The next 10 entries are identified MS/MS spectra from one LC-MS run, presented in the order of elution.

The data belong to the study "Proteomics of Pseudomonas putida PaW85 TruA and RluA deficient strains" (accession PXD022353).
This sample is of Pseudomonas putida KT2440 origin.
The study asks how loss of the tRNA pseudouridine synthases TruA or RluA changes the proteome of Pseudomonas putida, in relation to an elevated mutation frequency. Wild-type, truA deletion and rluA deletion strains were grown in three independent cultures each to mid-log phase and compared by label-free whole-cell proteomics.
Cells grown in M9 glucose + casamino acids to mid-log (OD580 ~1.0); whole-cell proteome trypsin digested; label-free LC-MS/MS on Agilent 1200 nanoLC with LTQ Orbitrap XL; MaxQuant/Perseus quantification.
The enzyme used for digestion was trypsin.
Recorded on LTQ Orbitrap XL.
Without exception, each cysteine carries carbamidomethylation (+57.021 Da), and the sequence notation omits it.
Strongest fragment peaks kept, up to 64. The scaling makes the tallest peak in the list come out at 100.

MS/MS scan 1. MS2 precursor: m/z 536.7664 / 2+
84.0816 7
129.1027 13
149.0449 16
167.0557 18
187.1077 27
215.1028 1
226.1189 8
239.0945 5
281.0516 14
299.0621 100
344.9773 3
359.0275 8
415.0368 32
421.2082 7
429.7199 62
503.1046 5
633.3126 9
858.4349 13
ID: DVPQTQQEK
ID confidence: fairly high, 90%
Mods: none | Formula: C44H73N13O18 | Share of listed intensity explained: 40% | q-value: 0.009 | Protein: Phosphate starvation-inducible protein, PSIF (PP_4851, Q88DH4) | Observed mass: 1071.518 Da
Fragment assignments: [(84.0816, "immonium K-NH3"), (129.1027, "y1-H2O"), (187.1077, "a2"), (215.1028, "b2"), (421.2082, "y7-NH3^2"), (429.7199, "y7^2"), (633.3126, "y5"), (858.4349, "y7")]

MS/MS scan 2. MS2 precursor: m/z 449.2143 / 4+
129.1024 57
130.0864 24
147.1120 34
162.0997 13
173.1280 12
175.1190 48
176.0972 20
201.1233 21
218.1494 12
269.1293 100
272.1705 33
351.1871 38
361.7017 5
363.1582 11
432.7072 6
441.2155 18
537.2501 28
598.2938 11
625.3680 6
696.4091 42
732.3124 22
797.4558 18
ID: RGHADMGATGHEQDIAK
ID confidence: fairly high, 90%
Mods: none | Formula: C72H116N26O26S | Share of listed intensity explained: 60% | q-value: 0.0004 | Protein: dihydrouracil dehydrogenase (NAD(+)) (pydX, Q88FQ1) | Observed mass: 1792.828 Da
Fragment assignments: [(129.1024, "y1-H2O"), (130.0864, "y1-NH3"), (147.1120, "y1"), (176.0972, "b3^2"), (201.1233, "y2-NH3"), (218.1494, "y2"), (269.1293, "b5^2"), (351.1871, "b3"), (363.1582, "b7^2"), (537.2501, "b5")]

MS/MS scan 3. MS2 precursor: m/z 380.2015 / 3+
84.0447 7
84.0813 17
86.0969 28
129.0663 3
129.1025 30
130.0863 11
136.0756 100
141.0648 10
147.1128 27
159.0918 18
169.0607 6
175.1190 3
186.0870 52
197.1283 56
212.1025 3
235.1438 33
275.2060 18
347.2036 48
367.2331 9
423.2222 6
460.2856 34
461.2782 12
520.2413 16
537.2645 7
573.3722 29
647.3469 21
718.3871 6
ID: VYGTAWADKK
ID confidence: high, 99%
Mods: none | Formula: C53H79N13O15 | Share of listed intensity explained: 48% | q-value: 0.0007 | Protein: Threonine--tRNA ligase (thrS, Q88K27) | Observed mass: 1137.583 Da
Fragment assignments: [(84.0813, "immonium K-NH3"), (129.1025, "y1-H2O"), (130.0863, "y1-NH3"), (136.0756, "immonium Y"), (147.1128, "y1"), (159.0918, "immonium W"), (235.1438, "a2"), (275.2060, "y2"), (461.2782, "y4"), (647.3469, "y5"), (718.3871, "y6")]

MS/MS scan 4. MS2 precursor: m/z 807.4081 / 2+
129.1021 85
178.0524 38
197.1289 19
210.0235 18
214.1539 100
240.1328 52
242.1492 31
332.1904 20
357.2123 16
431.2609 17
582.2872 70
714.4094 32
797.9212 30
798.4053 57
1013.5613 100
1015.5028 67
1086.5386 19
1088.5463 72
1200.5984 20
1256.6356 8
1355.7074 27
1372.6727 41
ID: QITANAGDEPSVVANK
ID confidence: fairly high, 90%
Mods: none | Formula: C67H112N20O26 | Share of listed intensity explained: 61% | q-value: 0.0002 | Protein: Chaperonin GroEL (groEL, P48216) | Observed mass: 1612.802 Da
Fragment assignments: [(129.1021, "y1-H2O"), (214.1539, "a2"), (242.1492, "b2"), (332.1904, "y3"), (357.2123, "SVVA internal"), (431.2609, "y4"), (582.2872, "b6-NH3"), (714.4094, "y7"), (798.4053, "prec-H2O^2"), (1015.5028, "y10"), (1086.5386, "y11"), (1200.5984, "y12"), (1372.6727, "y14")]

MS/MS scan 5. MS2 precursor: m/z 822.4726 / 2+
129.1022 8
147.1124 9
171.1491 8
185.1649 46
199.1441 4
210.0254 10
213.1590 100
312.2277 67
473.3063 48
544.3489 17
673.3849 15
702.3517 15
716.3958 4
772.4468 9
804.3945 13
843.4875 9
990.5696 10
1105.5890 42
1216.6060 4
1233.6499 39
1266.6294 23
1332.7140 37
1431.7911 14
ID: LVVVQDFAVEAPKTK
ID confidence: high, 99%
Mods: none | Formula: C76H126N18O22 | Share of listed intensity explained: 89% | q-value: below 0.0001 | Protein: Large ribosomal subunit protein uL4 (rplD, Q88QN4) | Observed mass: 1642.931 Da
Fragment assignments: [(129.1022, "y1-H2O"), (147.1124, "y1"), (171.1491, "VV-CO internal"), (185.1649, "a2"), (199.1441, "VV internal"), (213.1590, "b2"), (312.2277, "b3"), (473.3063, "y4"), (544.3489, "y5"), (673.3849, "y6"), (716.3958, "y13^2"), (772.4468, "y7"), (843.4875, "y8"), (990.5696, "y9"), (1105.5890, "y10"), (1216.6060, "y11-NH3"), (1233.6499, "y11"), (1332.7140, "y12"), (1431.7911, "y13")]

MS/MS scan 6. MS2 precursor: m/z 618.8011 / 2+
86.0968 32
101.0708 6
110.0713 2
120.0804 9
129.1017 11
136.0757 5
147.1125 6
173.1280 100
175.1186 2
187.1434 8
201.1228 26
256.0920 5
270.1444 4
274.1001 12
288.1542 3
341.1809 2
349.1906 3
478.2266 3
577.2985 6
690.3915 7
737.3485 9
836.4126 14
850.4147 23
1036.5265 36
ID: GDTLCIVEAMK
ID confidence: high, 99%
Mods: only the fixed ones | Formula: C51H89N13O18S2 | Share of listed intensity explained: 32% | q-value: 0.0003 | Protein: Biotin carboxyl carrier protein of acetyl-CoA carboxylase (accB, Q88QD5) | Observed mass: 1235.588 Da
Fragment assignments: [(86.0968, "immonium L/I"), (129.1017, "y1-H2O"), (147.1125, "y1"), (256.0920, "b3-H2O"), (274.1001, "b3"), (349.1906, "y3"), (478.2266, "y4"), (577.2985, "y5"), (690.3915, "y6"), (850.4147, "y7")]
Apparently also in the isolation window: TVSIVNAFEEK, 2+, precursor 618.83. Ions: b2 201.1228, b3 288.1542, y6 737.3485, y7 836.4126, y9 1036.5265

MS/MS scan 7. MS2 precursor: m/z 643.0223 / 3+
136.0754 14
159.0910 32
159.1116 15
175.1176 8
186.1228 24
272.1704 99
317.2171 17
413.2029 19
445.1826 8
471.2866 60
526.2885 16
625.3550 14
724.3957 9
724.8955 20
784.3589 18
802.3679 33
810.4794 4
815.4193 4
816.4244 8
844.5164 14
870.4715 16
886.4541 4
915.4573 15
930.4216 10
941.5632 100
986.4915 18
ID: WKEGEATLAPSLDLVGKI
ID confidence: fairly high, 90%
Mods: none | Formula: C88H143N21O27 | Share of listed intensity explained: 66% | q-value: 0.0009 | Protein: Alkyl hydroperoxide reductase C (ahpC, Q88K52) | Observed mass: 1926.045 Da
Fragment assignments: [(159.0910, "immonium W"), (159.1116, "y3^2"), (186.1228, "GK internal"), (317.2171, "y3"), (413.2029, "PSLD internal"), (471.2866, "y9^2"), (526.2885, "PSLDL internal"), (625.3550, "PSLDLV internal"), (784.3589, "b7-H2O"), (802.3679, "b7"), (844.5164, "y8"), (915.4573, "b8"), (941.5632, "y9"), (986.4915, "b9")]

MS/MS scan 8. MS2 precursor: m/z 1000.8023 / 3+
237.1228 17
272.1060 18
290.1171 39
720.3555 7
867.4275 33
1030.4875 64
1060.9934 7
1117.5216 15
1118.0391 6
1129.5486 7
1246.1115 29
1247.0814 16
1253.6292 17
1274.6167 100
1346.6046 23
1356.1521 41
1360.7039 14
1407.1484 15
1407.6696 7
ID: GMTYGGSLIRPEATGYGCVYFAEEMLK
ID confidence: fairly high, 90%
Mods: only the fixed ones | Formula: C133H202N32O41S3 | Share of listed intensity explained: 80% | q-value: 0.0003 | Protein: Glutamate dehydrogenase (gdhA, Q88Q23) | Observed mass: 2999.385 Da
Fragment assignments: [(272.1060, "b3-H2O"), (290.1171, "b3"), (720.3555, "y6"), (867.4275, "y7"), (1030.4875, "y8"), (1060.9934, "y18^2"), (1117.5216, "y19^2"), (1129.5486, "y9"), (1246.1115, "y22^2"), (1274.6167, "y23^2"), (1346.6046, "y11"), (1356.1521, "y24^2")]

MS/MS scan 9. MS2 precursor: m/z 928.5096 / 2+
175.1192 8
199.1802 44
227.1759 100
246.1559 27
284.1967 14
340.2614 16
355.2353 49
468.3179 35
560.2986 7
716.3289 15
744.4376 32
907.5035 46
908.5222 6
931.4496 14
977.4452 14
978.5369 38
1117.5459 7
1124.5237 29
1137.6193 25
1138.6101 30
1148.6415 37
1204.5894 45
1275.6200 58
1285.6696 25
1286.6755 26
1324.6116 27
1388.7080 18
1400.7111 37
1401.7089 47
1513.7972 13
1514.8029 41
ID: GLIALLASSVNAADGNIEK
ID confidence: fairly high, 90%
Mods: none | Formula: C80H138N22O28 | Share of listed intensity explained: 26% | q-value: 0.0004 | Protein: guanosine-3',5'-bis(diphosphate) 3'-diphosphatase (spoT, Q88C81) | Observed mass: 1855.005 Da
Fragment assignments: [(284.1967, "b3"), (355.2353, "b4"), (468.3179, "b5"), (560.2986, "y5"), (931.4496, "y9"), (1117.5459, "y11"), (1204.5894, "y12"), (1275.6200, "y13"), (1388.7080, "y14")]

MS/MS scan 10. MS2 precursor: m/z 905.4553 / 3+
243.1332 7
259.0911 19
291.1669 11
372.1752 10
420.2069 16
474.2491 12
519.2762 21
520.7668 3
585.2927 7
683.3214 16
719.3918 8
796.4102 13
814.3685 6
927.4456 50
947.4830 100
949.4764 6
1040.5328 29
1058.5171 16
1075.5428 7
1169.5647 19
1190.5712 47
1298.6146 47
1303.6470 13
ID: LPDEVELMIEELLDQPMTVVESGK
ID confidence: fairly high, 95%
Mods: none | Formula: C118H196N26O42S2 | Share of listed intensity explained: 95% | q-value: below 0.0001 | Protein: Phosphoglucosamine mutase (glmM, Q88DV3) | Observed mass: 2713.344 Da
Fragment assignments: [(243.1332, "EL internal"), (259.0911, "EE internal"), (291.1669, "y3"), (372.1752, "IEE internal"), (420.2069, "y4"), (474.2491, "y9^2"), (519.2762, "y5"), (683.3214, "b6"), (719.3918, "y7"), (796.4102, "b7"), (927.4456, "b8"), (947.4830, "y9"), (1040.5328, "b9"), (1058.5171, "y10-NH3"), (1075.5428, "y10"), (1169.5647, "b10"), (1190.5712, "y11"), (1298.6146, "b11"), (1303.6470, "y12")]